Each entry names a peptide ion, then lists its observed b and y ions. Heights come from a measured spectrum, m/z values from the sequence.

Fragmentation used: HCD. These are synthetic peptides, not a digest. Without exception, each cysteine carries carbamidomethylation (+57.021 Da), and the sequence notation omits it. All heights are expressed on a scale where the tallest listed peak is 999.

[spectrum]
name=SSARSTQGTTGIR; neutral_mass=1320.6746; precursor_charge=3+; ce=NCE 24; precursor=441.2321
       m/z   Relative Annotation
================================
   175.071        267         b2
   175.119         90         y1
   223.640         70      y4^2+
   274.164         17      y5^2+
   288.203         22         y2
   295.648         70      b6^2+
   345.224        437         y3
   359.678         92      b7^2+
   388.188         54      b8^2+
   402.210         25         b4
   446.272        815         y4
   489.236         59     b10^2+
   489.242         59         b5
   538.794        108     y10^2+
   547.320        204         y5
   574.313        933     y11^2+
   590.289        320         b6
   604.341        999         y6
   617.829        308     y12^2+
   718.348        186         b7
   732.400         52         y7
   775.369        179         b8
   876.417         58         b9

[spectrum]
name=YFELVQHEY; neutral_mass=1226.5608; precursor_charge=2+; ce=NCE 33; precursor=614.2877
       m/z   Relative Annotation
================================
   182.081         38         y1
   311.139        679         b2
   338.158         13      y5^2+
   440.182        347         b3
   448.183        999         y3
   553.266         57         b4
   576.241        284         y4
   652.334         12         b5
   675.310        410         y5
   788.394        440         y6
   917.436        664         y7
   917.452        664         b7
  1046.494         25         b8
  1064.505        248         y8

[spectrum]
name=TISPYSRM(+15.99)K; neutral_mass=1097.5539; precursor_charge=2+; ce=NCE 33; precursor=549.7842
       m/z   Relative Annotation
================================
   147.113        104         y1
   215.139        608         b2
   302.171        190         b3
   350.676         61      y5^2+
   399.202        527      y6^2+
   442.718        745      y7^2+
   537.281        125         y4
   700.345        198         y5
   797.397        684         y6
   884.429        999         y7

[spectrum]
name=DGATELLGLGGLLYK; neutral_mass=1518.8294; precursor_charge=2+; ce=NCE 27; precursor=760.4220
       m/z   Relative Annotation
================================
   147.113         85         y1
   173.056         69         b2
   244.093        128         b3
   310.176        136         y2
   345.140        100         b4
   474.183        117         b5
   587.267        208         b6
   593.366         83         y5
   650.387        403         y6
   700.351        169         b7
   757.373         79         b8
   763.471        135         y7
   820.493        999         y8
   933.577        467         y9
  1046.661        267        y10
  1175.703        138        y11

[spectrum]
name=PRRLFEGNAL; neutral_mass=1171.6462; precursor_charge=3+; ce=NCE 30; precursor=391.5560
       m/z   Relative Annotation
================================
   132.102        234         y1
   203.139         52         y2
   205.635          5      b3^2+
   254.161          5         b2
   262.177          4      b4^2+
   335.711         25      b5^2+
   400.232         95      b6^2+
   428.743        153      b7^2+
   485.764        999      b8^2+
   521.283        146      b9^2+
   856.479          6         b7
   970.522         17         b8

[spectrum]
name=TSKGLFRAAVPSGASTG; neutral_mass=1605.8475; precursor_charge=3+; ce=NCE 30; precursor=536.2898
       m/z   Relative Annotation
================================
   177.087        769         y2
   189.087        299         b2
   264.119        125         y3
   317.182         26         b3
   374.203         25         b4
   395.732         25      b7^2+
   431.251         14      b8^2+
   466.769         90      b9^2+
   487.287         32         b5
   516.303        666     b10^2+
   564.830        151     b11^2+
   576.262         41         y7
   608.346        324     b12^2+
   636.857        999     b13^2+
   672.375        980     b14^2+
   715.891        307     b15^2+
   932.531         51         b9
  1031.600        492        b10
  1215.684         13        b12
  1272.706         19        b13

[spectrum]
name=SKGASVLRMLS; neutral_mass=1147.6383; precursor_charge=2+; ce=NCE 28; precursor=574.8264
       m/z   Relative Annotation
================================
   106.050        114         y1
   216.134        378         b2
   219.134         51         y2
   273.156         49         b3
   344.193        101         b4
   465.763        131      b9^2+
   506.276         78         y4
   522.305        433     b10^2+
   531.310        170     y10^2+
   619.360        120         y5
   805.460        273         y7
   876.497         96         y8
   930.519        183         b9
   933.519        999         y9

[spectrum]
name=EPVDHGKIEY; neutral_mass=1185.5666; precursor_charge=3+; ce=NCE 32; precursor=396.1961
       m/z   Relative Annotation
================================
   182.081        999         y1
   311.124         62         y2
   373.695        725      y6^2+
   424.208         53         y3
   431.209        699      y7^2+
   438.732        101      b8^2+
   480.743        352      y8^2+
   503.254         24      b9^2+
   529.269         97      y9^2+
   552.303        101         y4
   609.324        475         y5
   746.383        201         y6
   861.410         96         y7

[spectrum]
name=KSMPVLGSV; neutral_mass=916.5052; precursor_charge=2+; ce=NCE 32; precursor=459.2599
       m/z   Relative Annotation
================================
   118.086        982         y1
   205.118        885         y2
   216.134         70         b2
   262.140        212         y3
   272.152         44      b5^2+
   328.694         77      b6^2+
   347.175        283         b3
   357.204        231      b7^2+
   375.224        101         y4
   444.228         92         b4
   543.296        999         b5
   571.345        182         y6
   656.380        377         b6
   713.401        401         b7
   800.433        222         b8

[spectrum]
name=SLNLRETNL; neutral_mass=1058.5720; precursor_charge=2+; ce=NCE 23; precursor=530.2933
       m/z   Relative Annotation
================================
   132.102        144         y1
   201.123        421         b2
   246.145        130         y2
   315.166        101         b3
   428.250         47         b4
   430.235        102      y7^2+
   464.746        207      b8^2+
   584.352         77         b5
   632.336        174         y5
   713.394         75         b6
   745.420        153         y6
   814.442        326         b7
   859.463        999         y7
   928.485        375         b8